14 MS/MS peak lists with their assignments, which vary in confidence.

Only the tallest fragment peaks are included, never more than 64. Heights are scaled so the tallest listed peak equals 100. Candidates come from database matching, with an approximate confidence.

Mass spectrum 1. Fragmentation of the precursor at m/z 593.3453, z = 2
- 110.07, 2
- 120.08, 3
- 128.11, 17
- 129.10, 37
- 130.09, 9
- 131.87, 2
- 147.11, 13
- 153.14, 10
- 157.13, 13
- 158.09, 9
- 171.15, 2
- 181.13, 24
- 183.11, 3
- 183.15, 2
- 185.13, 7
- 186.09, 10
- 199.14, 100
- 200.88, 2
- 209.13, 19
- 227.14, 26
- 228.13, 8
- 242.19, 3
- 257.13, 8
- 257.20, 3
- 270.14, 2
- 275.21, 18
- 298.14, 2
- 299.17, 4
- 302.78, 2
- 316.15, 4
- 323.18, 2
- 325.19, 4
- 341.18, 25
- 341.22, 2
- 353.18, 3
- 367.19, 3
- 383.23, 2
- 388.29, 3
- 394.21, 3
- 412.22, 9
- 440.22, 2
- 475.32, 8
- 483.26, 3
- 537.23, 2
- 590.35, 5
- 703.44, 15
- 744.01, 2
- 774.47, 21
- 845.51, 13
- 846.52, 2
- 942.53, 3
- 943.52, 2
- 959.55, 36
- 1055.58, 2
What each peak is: 147.11: y1 +K, 275.21: y2 +K, 388.29: y3 +I, 475.32: y4 +S, 590.35: y5 +D, 703.44: y6 +L, 774.47: y7 +A, 845.51: y8 +A, 959.55: y9 +N, 227.14: b2 +(+42.01)-AL, 341.18: b3 +N, 412.22: b4 +A, 483.26: b5 +A, 129.10: y1-H2O, 130.09: y1-NH3, 257.20: y2-H2O, 942.53: y9-NH3, 209.13: b2-H2O, 323.18: b3-H2O, 394.21: b4-H2O, 199.14: a2, 157.13: int(AL-CO), 158.09: int(NA-CO), 185.13: int(AL), 186.09: int(NA), 228.13: int(LN), 242.19: int(IK), 257.13: int(NAA), 298.14: int(LDS-H2O), 299.17: int(LNA), 316.15: int(LDS)
Proposed peptide: (+42.01)-ALNAALDSIKK
Est. probability: 75%

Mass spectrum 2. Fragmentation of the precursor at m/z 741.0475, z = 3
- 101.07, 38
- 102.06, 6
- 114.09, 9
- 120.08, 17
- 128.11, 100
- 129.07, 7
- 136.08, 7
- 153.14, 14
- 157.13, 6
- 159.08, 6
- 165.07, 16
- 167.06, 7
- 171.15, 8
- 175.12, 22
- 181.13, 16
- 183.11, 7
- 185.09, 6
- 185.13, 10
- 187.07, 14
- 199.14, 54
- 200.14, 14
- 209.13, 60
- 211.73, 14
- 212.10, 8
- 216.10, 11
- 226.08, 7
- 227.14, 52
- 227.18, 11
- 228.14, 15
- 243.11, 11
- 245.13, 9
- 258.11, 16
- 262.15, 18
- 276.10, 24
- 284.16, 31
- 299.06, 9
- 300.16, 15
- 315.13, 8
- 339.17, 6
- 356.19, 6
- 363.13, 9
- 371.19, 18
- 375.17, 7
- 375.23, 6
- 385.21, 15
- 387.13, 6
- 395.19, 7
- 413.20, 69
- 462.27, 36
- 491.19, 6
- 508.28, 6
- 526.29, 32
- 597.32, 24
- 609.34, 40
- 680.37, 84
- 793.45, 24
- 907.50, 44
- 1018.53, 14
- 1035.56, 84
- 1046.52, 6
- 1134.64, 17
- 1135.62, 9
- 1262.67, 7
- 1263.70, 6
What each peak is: 175.12: y1 +R, 262.15: y2 +S, 375.23: y3 +L, 462.27: y4 +S, 609.34: y5 +F, 680.37: y6 +A, 793.45: y7 +I, 907.50: y8 +N, 1035.56: y9 +Q, 227.14: b2 +(+42.01)-LA, 284.16: b3 +G, 413.20: b4 +E, 526.29: b5 +L, 597.32: b6 +A, 245.13: y2-NH3, 1018.53: y9-NH3, 209.13: b2-H2O, 395.19: b4-H2O, 508.28: b5-H2O, 128.11: a1, 199.14: a2, 385.21: a4, 129.07: int(AG), 157.13: int(LA-CO), 159.08: int(AS), 185.13: int(LA), 187.07: int(GE), 200.14: int(QV-CO), 216.10: int(SQ), 228.14: int(QV), 243.11: int(QN), 258.11: int(AGE), 276.10: int(QM(+15.99)), 300.16: int(GEL), 356.19: int(QVQ), 363.13: int(SQM(+15.99)), 371.19: int(AGEL), 375.17: int(M(+15.99)QV), 491.19: int(SQM(+15.99)Q), 101.07: immonium Q, 102.06: immonium E, 120.08: immonium F
Proposed peptide: (+42.01)-LAGELASQM(+15.99)QVQNIAFSLSR
Est. probability: 80%

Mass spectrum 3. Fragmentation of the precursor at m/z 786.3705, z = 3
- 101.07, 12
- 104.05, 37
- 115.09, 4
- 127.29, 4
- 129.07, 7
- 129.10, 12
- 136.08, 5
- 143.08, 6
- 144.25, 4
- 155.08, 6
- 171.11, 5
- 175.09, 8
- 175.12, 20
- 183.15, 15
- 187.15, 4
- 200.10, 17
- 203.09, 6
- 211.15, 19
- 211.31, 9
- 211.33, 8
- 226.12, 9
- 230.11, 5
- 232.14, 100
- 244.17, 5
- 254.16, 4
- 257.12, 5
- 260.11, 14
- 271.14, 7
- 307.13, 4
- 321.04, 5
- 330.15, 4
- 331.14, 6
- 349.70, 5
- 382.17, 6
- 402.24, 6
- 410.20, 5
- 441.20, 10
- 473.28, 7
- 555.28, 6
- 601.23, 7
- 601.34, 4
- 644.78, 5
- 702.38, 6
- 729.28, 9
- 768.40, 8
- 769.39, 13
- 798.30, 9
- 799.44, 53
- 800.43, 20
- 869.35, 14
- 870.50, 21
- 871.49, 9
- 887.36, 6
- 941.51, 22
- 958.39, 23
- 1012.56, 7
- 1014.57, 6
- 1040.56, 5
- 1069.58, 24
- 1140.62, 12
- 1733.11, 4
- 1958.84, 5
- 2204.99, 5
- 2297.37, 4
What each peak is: 175.12: y1 +R, 402.24: y4 +GGL, 473.28: y5 +A, 601.34: y6 +Q, 702.38: y7 +T, 799.44: y8 +P, 941.51: y10 +AA, 1012.56: y11 +A, 1069.58: y12 +G, 1140.62: y13 +A, 211.15: b2 +(+26.02)-LA, 441.20: b4 +DD, 601.23: b5 +C(+57.02), 729.28: b6 +Q, 887.36: b8 +SA, 958.39: b9 +A, 798.30: b7-H2O, 869.35: b8-H2O, 183.15: a2, 115.09: int(AA-CO), 129.07: int(AG), 143.08: int(AA), 171.11: int(GL), 200.10: int(QA), 230.11: int(TQ), 257.12: int(QAG), 260.11: int(MQ), 271.14: int(AGAA), 331.14: int(AMQ), 101.07: immonium Q, 104.05: immonium M
Proposed peptide: (+26.02)-LADDC(+57.02)QSAAMQAGAAAPTQAGGLR
Est. probability: 85%

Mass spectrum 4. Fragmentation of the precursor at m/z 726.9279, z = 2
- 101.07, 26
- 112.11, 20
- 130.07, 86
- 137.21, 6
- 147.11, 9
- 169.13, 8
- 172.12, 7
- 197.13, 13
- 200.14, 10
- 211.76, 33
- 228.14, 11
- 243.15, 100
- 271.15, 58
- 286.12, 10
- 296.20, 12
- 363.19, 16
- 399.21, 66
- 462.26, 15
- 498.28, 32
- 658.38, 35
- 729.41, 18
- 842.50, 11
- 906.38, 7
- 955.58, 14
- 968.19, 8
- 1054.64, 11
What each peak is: 147.11: y1 +K, 363.19: y3 +SE, 462.26: y4 +V, 658.38: y6 +PV, 729.41: y7 +A, 842.50: y8 +L, 955.58: y9 +L, 1054.64: y10 +V, 271.15: b2 +(+26.02)-LM, 399.21: b3 +Q, 498.28: b4 +V, 112.11: a1, 243.15: a2, 169.13: int(PV-CO), 197.13: int(PV), 200.14: int(QV-CO), 228.14: int(QV), 296.20: int(PVV), 101.07: immonium Q
Proposed peptide: (+26.02)-LMQVLLAPVVSEK
Est. probability: 85%

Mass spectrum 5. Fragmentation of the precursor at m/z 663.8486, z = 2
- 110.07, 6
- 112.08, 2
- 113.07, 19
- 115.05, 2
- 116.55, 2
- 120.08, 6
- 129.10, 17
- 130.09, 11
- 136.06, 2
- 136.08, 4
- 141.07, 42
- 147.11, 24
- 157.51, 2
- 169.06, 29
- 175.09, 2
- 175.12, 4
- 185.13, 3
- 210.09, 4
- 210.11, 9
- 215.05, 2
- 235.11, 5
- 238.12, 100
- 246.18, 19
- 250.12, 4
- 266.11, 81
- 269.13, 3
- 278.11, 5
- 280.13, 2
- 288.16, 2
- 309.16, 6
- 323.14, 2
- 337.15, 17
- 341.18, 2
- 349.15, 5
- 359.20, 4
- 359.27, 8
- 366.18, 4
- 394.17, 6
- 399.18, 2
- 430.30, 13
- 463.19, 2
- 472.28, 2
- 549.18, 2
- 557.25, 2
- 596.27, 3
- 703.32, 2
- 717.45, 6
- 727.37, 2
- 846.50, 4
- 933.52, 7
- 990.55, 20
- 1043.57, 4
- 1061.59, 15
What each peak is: 147.11: y1 +K, 246.18: y2 +V, 359.27: y3 +I, 430.30: y4 +A, 717.45: y7 +STV, 846.50: y8 +E, 933.52: y9 +S, 990.55: y10 +G, 1061.59: y11 +A, 169.06: b2 +N(-17.03)A, 266.11: b3 +P, 337.15: b4 +A, 394.17: b5 +G, 129.10: y1-H2O, 130.09: y1-NH3, 1043.57: y11-H2O, 463.19: b6-H2O, 141.07: a2, 238.12: a3, 309.16: a4, 366.18: a5, 185.13: int(AI), 288.16: int(STV)
Proposed peptide: N(-17.03)APAGSESTVAIVK
Est. probability: 70%

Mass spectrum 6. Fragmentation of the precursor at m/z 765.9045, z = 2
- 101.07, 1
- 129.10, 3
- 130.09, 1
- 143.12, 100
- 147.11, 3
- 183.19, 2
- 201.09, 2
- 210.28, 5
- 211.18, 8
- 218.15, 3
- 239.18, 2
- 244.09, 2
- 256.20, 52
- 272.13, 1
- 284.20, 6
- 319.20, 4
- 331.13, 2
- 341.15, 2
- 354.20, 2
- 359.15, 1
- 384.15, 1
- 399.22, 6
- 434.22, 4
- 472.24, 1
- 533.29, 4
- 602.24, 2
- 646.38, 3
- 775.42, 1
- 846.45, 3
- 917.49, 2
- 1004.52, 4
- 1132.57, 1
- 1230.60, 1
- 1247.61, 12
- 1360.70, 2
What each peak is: 147.11: y1 +K, 218.15: y2 +A, 319.20: y3 +T, 434.22: y4 +D, 533.29: y5 +V, 646.38: y6 +I, 775.42: y7 +E, 846.45: y8 +A, 917.49: y9 +A, 1004.52: y10 +S, 1132.57: y11 +Q, 1247.61: y12 +D, 1360.70: y13 +I, 284.20: b2 +(+57.02)-LI, 399.22: b3 +D, 129.10: y1-H2O, 130.09: y1-NH3, 1230.60: y12-NH3, 143.12: a1, 256.20: a2, 201.09: int(AE), 244.09: int(DQ), 272.13: int(AAE), 331.13: int(DQS), 359.15: int(SAAE), 101.07: immonium Q
Proposed peptide: (+57.02)-LIDQSAAEIVDTAK
Est. probability: 85%

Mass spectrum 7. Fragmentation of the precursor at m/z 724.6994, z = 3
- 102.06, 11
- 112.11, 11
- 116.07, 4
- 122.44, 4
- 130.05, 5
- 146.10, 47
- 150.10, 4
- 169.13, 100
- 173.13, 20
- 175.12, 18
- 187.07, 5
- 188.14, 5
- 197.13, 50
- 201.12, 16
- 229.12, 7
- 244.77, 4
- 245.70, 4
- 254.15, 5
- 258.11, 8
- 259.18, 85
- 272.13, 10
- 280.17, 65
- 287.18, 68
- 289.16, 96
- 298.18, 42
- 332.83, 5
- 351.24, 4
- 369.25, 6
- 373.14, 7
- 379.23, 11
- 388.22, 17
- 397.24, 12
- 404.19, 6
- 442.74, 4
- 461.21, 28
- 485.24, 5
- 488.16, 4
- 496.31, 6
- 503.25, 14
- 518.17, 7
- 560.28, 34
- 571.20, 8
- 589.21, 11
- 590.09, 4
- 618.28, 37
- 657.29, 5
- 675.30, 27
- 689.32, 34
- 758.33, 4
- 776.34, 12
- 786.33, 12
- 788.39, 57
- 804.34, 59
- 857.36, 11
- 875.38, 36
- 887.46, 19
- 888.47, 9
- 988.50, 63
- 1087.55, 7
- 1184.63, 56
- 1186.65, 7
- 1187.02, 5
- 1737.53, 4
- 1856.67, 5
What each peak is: 175.12: y1 +R, 289.16: y2 +N, 404.19: y3 +D, 461.21: y4 +G, 560.28: y5 +V, 689.32: y6 +E, 788.39: y7 +V, 887.46: y8 +V, 988.50: y9 +T, 1184.63: y11 +PV, 287.18: b2 +(+26.02)-IF, 388.22: b3 +T, 503.25: b4 +D, 618.28: b5 +D, 675.30: b6 +G, 804.34: b7 +E, 875.38: b8 +A, 272.13: y2-NH3, 485.24: b4-H2O, 657.29: b6-H2O, 786.33: b7-H2O, 857.36: b8-H2O, 112.11: a1, 259.18: a2, 169.13: int(PV-CO), 173.13: int(VT-CO), 187.07: int(GE), 197.13: int(PV), 201.12: int(VT), 229.12: int(VE), 258.11: int(GEA), 280.17: int(PVT-H2O), 298.18: int(PVT), 373.14: int(DGEA), 397.24: int(PVTV), 496.31: int(PVTVV), 102.06: immonium E
Proposed peptide: (+26.02)-IFTDDGEAIPVTVVEVGDNR
Est. probability: 90%

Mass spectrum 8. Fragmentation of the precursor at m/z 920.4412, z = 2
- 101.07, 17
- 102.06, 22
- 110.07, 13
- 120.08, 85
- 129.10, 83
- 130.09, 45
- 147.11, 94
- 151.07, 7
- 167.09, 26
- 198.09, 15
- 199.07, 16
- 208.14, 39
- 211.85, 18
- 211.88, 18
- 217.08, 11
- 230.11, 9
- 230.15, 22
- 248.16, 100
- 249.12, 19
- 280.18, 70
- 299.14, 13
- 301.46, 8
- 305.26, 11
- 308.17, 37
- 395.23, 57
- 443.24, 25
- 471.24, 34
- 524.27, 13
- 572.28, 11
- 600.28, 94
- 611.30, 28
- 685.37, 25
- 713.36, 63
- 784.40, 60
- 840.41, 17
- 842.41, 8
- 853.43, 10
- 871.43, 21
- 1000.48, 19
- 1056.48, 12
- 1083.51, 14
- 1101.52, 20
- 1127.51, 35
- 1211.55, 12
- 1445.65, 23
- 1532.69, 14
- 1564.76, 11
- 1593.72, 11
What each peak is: 147.11: y1 +K, 248.16: y2 +T, 395.23: y3 +F, 524.27: y4 +E, 611.30: y5 +S, 840.41: y7 +TQ, 1056.48: y9 +SE, 1127.51: y10 +A, 308.17: b2 +H(+57.02)L, 471.24: b3 +Y, 600.28: b4 +E, 713.36: b5 +I, 784.40: b6 +A, 871.43: b7 +S, 1000.48: b8 +E, 1101.52: b9 +T, 1445.65: b12 +QSE, 129.10: y1-H2O, 130.09: y1-NH3, 230.15: y2-H2O, 853.43: b7-H2O, 1083.51: b9-H2O, 167.09: a1, 280.18: a2, 443.24: a3, 572.28: a4, 685.37: a5, 199.07: int(SE-H2O), 217.08: int(SE), 230.11: int(TQ), 249.12: int(FT), 101.07: immonium Q, 102.06: immonium E, 110.07: immonium H, 120.08: immonium F
Proposed peptide: H(+57.02)LYEIASETQSEFTK
Est. probability: 45%
Other contenders: (+57.02)-HLYEIASETQSEFTK (25%)

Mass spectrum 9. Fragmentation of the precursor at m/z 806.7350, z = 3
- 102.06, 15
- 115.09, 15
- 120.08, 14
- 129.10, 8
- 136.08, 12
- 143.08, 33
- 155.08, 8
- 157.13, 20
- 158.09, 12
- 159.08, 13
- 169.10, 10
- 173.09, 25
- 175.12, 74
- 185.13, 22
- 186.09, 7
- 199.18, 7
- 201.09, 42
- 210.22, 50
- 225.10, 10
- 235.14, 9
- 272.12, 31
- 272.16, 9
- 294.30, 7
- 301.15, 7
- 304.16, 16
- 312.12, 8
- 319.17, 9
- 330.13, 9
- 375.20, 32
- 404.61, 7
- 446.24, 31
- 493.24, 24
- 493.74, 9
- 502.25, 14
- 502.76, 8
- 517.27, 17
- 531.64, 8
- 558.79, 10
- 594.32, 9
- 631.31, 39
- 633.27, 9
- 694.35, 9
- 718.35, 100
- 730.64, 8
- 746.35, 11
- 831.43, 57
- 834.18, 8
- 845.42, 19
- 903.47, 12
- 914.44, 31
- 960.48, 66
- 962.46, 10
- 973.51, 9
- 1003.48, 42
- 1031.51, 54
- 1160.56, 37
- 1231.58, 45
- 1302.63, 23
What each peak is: 175.12: y1 +R, 304.16: y2 +E, 375.20: y3 +A, 446.24: y4 +A, 517.27: y5 +A, 631.31: y6 +N, 718.35: y7 +S, 831.43: y8 +L, 960.48: y9 +E, 1031.51: y10 +A, 1160.56: y11 +E, 1231.58: y12 +A, 1302.63: y13 +A, 633.27: b5, 746.35: b6 +L, 845.42: b7 +V, 1003.48: b9 +SA, 502.25: b9 2+, 558.79: b10 2+ +I, 594.32: b11 2+ +A, 694.35: b13 2+ +AE, 158.09: y1-NH3, 914.44: b8-H2O, 493.24: b9-H2O 2+, 493.74: b9-NH3 2+, 115.09: int(AA-CO), 143.08: int(AA), 157.13: int(AI-CO), 159.08: int(SA), 173.09: int(AE-CO), 185.13: int(AI), 186.09: int(NA), 201.09: int(AE), 272.12: int(AAE), 312.12: int(EAE-H2O), 330.13: int(EAE), 102.06: immonium E
Proposed peptide: (+57.02)-M(+15.99)NKGELVSAIAAEAELSNAAAER
Est. probability: 40%
Other contenders: M(+15.99)NK(+57.02)GELVSAIAAEAELSNAAAER (20%); M(+15.99)NKGE(+57.02)LVSAIAAEAELSNAAAER (10%)

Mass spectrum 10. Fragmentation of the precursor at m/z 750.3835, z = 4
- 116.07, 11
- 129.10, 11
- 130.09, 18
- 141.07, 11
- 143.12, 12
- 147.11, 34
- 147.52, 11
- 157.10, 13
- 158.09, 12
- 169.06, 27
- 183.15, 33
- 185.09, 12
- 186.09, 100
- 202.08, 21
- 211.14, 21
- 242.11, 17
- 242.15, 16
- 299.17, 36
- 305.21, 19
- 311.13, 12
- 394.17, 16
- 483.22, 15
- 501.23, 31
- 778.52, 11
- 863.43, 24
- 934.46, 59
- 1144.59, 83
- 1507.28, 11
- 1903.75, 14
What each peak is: 147.11: y1 +K, 863.43: y7, 934.46: y8 +A, 1144.59: y10 +PL, 186.09: b2 +GQ, 299.17: b3 +L, 129.10: y1-H2O, 130.09: y1-NH3, 169.06: b2-NH3, 158.09: a2, 157.10: int(PS-CO), 183.15: int(PL-CO), 185.09: int(PS), 202.08: int(SN), 211.14: int(PL), 242.11: int(PSG), 242.15: int(QL), 501.23: int(PSGSTA)
Proposed peptide: GQLQGLIDSAVSNAPSGSTAPLAAW(+31.99)QEAVK
Est. probability: 35%

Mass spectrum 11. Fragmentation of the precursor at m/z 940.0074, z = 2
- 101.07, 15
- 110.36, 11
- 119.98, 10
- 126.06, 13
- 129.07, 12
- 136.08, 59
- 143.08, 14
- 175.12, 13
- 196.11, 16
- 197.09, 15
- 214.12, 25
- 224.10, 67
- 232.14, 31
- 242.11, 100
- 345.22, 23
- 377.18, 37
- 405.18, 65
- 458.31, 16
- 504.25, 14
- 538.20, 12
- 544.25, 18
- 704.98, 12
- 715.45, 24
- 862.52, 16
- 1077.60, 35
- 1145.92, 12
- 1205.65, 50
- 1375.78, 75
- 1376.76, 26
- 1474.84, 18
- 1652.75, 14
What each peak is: 175.12: y1 +R, 232.14: y2 +G, 345.22: y3 +L, 458.31: y4 +L, 715.45: y7 +GSL, 862.52: y8 +F, 1077.60: y10 +SQ, 1205.65: y11 +Q, 1375.78: y13 +GL, 1474.84: y14 +V, 242.11: b2 +(+42.01)-QA, 405.18: b3 +Y, 504.25: b4 +V, 224.10: b2-H2O, 544.25: b5-NH3, 143.08: a1, 214.12: a2, 377.18: a3, 101.07: immonium Q, 136.08: immonium Y
Proposed peptide: (+42.01)-QAYVGLQSQFGSLLLGR
Est. probability: 75%

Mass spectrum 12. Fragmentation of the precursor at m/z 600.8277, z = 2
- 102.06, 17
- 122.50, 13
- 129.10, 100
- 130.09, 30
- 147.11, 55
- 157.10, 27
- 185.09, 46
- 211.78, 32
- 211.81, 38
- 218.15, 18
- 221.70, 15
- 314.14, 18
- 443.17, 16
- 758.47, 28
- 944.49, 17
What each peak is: 147.11: y1 +K, 218.15: y2 +A, 758.47: y7, 185.09: b2 +(+26.02)-TG, 314.14: b3 +E, 443.17: b4 +E, 129.10: y1-H2O, 130.09: y1-NH3, 157.10: a2, 102.06: immonium E
Proposed peptide: (+26.02)-TGEEIKVEAAK
Est. probability: 85%

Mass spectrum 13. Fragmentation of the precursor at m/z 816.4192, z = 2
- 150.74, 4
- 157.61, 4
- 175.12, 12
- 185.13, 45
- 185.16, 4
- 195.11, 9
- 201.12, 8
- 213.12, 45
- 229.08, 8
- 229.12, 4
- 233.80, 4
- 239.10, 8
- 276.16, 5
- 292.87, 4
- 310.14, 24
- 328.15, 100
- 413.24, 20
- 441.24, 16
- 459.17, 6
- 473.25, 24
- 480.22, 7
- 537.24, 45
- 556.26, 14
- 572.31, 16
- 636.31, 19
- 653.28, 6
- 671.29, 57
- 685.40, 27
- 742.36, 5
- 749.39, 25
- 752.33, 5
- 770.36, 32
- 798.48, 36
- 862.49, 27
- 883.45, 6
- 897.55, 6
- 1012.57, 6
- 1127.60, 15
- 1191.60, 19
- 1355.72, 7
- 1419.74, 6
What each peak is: 175.12: y1 +R, 276.16: y2 +T, 480.22: y4 +GM(+15.99), 537.24: y5 +G, 636.31: y6 +V, 749.39: y7 +L, 862.49: y8 +I, 1191.60: y11 +DDV, 213.12: b2 +(+26.02)-VS, 328.15: b3 +D, 441.24: b4 +I, 556.26: b5 +D, 671.29: b6 +D, 770.36: b7 +V, 883.45: b8 +I, 473.25: y5-CH4SO, 572.31: y6-CH4SO, 685.40: y7-CH4SO, 798.48: y8-CH4SO, 897.55: y9-CH4SO, 1127.60: y11-CH4SO, 1355.72: y13-CH4SO, 195.11: b2-H2O, 310.14: b3-H2O, 653.28: b6-H2O, 185.13: a2, 413.24: a4, 201.12: int(DI-CO), 229.12: int(DI), 459.17: int(DIDD)
Proposed peptide: (+26.02)-VSDIDDVILVGGM(+15.99)TR
Est. probability: 90%

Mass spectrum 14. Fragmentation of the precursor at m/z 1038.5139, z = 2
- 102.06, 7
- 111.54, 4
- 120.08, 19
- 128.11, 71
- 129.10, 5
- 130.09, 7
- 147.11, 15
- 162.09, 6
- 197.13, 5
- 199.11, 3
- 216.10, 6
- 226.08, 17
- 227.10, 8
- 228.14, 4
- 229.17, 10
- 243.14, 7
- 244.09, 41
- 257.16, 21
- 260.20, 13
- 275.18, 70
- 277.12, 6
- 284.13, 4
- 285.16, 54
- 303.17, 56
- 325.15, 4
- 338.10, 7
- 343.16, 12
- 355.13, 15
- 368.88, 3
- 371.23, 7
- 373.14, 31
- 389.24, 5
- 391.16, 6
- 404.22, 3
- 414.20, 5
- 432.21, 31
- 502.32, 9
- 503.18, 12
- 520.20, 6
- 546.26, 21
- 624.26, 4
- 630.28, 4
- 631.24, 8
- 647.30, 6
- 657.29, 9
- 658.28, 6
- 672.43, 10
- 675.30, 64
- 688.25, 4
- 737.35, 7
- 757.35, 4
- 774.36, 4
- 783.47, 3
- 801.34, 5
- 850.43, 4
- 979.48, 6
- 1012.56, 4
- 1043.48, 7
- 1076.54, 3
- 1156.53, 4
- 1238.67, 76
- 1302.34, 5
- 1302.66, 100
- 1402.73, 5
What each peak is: 147.11: y1 +K, 260.20: y2 +I, 389.24: y3 +E, 502.32: y4 +L, 672.43: y6 +GL, 1302.66: y11, 303.17: b2 +(+42.01)-LF, 432.21: b3 +E, 546.26: b4 +N, 675.30: b5 +E, 774.36: b6 +V, 129.10: y1-H2O, 130.09: y1-NH3, 371.23: y3-H2O, 1012.56: y9-CH4SO, 1238.67: y11-CH4SO, 285.16: b2-H2O, 414.20: b3-H2O, 657.29: b5-H2O, 658.28: b5-NH3, 757.35: b6-NH3, 128.11: a1, 275.18: a2, 404.22: a3, 647.30: a5, 197.13: int(VP), 199.11: int(PE-CO), 216.10: int(EN-CO), 226.08: int(EN-H2O), 227.10: int(PE), 243.14: int(LE), 244.09: int(EN), 277.12: int(FE), 325.15: int(NEV-H2O), 343.16: int(NEV), 355.13: int(ENE-H2O), 373.14: int(ENE), 391.16: int(FEN), 503.18: int(PEM(+15.99)E), 520.20: int(FENE), 631.24: int(PEM(+15.99)EQ), 102.06: immonium E, 120.08: immonium F
Proposed peptide: (+42.01)-LFENEVPEM(+15.99)EQGLLEIK
Est. probability: 75%

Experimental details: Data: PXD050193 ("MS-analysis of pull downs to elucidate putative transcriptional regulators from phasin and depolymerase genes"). Sample species: Cupriavidus necator H16. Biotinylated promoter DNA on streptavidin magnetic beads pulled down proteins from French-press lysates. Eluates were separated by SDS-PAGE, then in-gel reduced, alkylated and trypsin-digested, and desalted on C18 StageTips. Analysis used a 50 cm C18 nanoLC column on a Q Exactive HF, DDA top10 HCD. The digesting enzyme was trypsin. Instrument: Q Exactive HF. Note that fragments of known charge are reported as if singly charged.